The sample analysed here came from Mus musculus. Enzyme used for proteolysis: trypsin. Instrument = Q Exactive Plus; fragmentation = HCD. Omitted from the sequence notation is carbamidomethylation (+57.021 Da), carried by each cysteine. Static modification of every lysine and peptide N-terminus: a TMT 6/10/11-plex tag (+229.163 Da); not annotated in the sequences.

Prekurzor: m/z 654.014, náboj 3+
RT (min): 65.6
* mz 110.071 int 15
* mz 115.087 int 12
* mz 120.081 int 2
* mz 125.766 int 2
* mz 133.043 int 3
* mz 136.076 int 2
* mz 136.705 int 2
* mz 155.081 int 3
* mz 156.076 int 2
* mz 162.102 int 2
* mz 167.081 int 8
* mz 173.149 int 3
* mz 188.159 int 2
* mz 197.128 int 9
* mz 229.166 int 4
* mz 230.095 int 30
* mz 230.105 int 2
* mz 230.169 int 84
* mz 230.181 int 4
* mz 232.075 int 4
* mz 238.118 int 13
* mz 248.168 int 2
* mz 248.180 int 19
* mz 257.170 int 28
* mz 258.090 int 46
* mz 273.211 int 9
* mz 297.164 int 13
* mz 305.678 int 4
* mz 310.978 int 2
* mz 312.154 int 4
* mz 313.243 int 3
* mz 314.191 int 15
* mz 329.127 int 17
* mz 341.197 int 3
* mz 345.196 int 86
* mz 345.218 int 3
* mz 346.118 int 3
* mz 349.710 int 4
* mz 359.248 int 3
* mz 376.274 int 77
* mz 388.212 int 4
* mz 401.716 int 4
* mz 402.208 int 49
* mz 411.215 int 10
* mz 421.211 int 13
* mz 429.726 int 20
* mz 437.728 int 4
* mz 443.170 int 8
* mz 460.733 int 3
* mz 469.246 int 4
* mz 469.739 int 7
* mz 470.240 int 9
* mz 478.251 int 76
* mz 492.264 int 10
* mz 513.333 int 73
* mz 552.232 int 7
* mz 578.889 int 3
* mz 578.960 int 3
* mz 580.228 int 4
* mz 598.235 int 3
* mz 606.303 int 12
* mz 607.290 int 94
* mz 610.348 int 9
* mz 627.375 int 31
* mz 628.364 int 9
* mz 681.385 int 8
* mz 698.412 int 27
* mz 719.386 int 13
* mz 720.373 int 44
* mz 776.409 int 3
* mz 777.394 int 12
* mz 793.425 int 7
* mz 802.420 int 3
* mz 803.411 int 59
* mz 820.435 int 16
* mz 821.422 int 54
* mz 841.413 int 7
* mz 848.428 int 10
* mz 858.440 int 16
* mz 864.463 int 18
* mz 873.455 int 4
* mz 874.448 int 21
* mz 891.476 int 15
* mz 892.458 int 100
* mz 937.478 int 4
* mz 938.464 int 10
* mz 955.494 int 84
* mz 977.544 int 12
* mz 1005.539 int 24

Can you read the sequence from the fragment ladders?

Converting the precursor at m/z 654.014 (3+) to neutral mass gives 1959.020 Da.

We read the y series from the C-terminus, starting from water plus a proton (19.018):
y1 376.274: +357.256 = K(+229.16)
y2 513.333: +137.059 = H
y3 627.375: +114.042 = N
y4 698.412: +71.037 = A
y5 858.440: +160.028 = C(+57.02)
y6 955.494: +97.054 = P
Interval from the last y ion to the full peptide (MH+): 1004.53 = a gap that this step does not resolve

b-ion series, N-terminus onward, starting at 1.007 (a proton):
b1 345.196: +344.189 = maybe D, after taking off the terminal +229.16
b2 492.264: +147.068 = F
b3 607.290: +115.026 = D
b4 720.373: +113.083 = L/I
b5 821.422: +101.049 = T
b6 892.458: +71.036 = A
b7 1005.539: +113.081 = L/I

These singly charged ions give only part of the sequence: {344.189}FDLTALPCANHK. L stands for leucine or isoleucine, which have the same mass.

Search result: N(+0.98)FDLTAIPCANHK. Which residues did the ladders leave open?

344.189 Da is (+229.16)-N(+0.98), whose residues add up to 344.190.
Total: 1959.029 Da calculated, 1959.020 Da from the precursor.

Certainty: secure, 99%
Labelled peaks: imm. H at 110.071; imm. F at 120.081; imm. C(cam) at 133.043; int(PC-CO) at 230.095; tag ion at 230.169; int(CA) at 232.075; y2^2 at 257.170; int(PC) at 258.090; y3-NH3^2 at 305.678; y3^2 at 314.191; int(PCA) at 329.127; y4-NH3^2 at 341.197; b1 at 345.196; int(CAN) at 346.118; y4^2 at 349.710; y1-NH3 at 359.248; y1 at 376.274; y5-NH3^2 at 421.211; y5^2 at 429.726; int(PCAN) at 443.170; y6-NH3^2 at 469.739; y6-NH3^2+i at 470.240; y6^2 at 478.251; b2 at 492.264; y2 at 513.333; int(PCANH) at 580.228; b3 at 607.290; y3-NH3 at 610.348; y3 at 627.375; y4-NH3 at 681.385; y4 at 698.412; b4 at 720.373; a5 at 793.425; b5-H2O at 803.411; b5 at 821.422; y5-NH3 at 841.413; y5 at 858.440; a6 at 864.463; b6-H2O at 874.448; b6 at 892.458; y6-NH3 at 938.464; y6 at 955.494; a7 at 977.544; b7 at 1005.539